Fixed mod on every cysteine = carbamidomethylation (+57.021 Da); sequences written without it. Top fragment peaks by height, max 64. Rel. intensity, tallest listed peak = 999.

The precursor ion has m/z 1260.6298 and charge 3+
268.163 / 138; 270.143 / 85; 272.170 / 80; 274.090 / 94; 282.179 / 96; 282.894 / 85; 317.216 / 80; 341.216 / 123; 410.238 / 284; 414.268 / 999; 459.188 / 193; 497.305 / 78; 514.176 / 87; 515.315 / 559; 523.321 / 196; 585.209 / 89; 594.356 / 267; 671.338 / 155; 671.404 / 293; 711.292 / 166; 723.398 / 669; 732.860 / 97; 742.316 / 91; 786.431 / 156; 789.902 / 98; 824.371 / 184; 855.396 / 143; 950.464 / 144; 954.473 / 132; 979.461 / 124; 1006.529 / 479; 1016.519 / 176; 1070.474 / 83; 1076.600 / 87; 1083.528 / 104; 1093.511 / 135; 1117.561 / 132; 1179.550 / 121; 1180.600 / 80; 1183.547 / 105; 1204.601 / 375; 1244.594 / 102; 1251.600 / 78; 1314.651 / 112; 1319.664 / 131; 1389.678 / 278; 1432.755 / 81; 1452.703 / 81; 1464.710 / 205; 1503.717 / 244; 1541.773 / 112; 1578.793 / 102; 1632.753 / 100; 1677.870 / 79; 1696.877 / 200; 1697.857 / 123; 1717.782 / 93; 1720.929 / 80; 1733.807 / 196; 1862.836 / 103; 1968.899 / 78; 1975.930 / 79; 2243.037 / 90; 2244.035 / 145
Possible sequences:
  PLAQIAEPWPTMELVQLETENGQSTTEDGVTPAVK (prob. 0.99)
PTMs: none; Chemical formula: C165H263N41O58S; Calculated monoisotopic mass: 3778.8611 Da; Matched intensity: 67%; Backbone bonds with an ion: 21 of 34; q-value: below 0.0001; From protein: Ribosomal protein S6 kinase (RPS6KA1, A0A671V8W9); Species: Sparus aurata; Measured neutral mass: 3778.868 Da; Residues whose order the peaks leave open: P1-A3, P8-W9, P10-E13, L14-Q16, G22-Q23, T26-E27, G29-V30, A33-K35
Interpreted peaks:
ion	m/z
int PAV	268.16
int TPA	270.14
b3	282.18
y3	317.22
int LVQ	341.22
b4	410.24
y4	414.27
int PTME	459.19
y5-H2O	497.31
y5	515.32
b5	523.32
b6	594.36
int PTMELV	671.34
y7	671.40
b7	723.40
int PWPTME	742.32
y8	786.43
y19-H2O++	979.46
b9	1006.53
y10	1016.52
y21-NH3++	1093.51
y11	1117.56
y12	1204.60
y13-H2O	1314.65
y14	1389.68
b13	1464.71
y15	1503.72
y16	1632.75
y17	1733.81
y18	1862.84
y19	1975.93

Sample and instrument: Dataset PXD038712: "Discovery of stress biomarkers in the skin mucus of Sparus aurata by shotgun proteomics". The material is from Sparus aurata. Conditions of this sample: material: skin mucus; treatment: hypoxia. The proteins were cleaved with trypsin. Analysis was carried out on Q Exactive.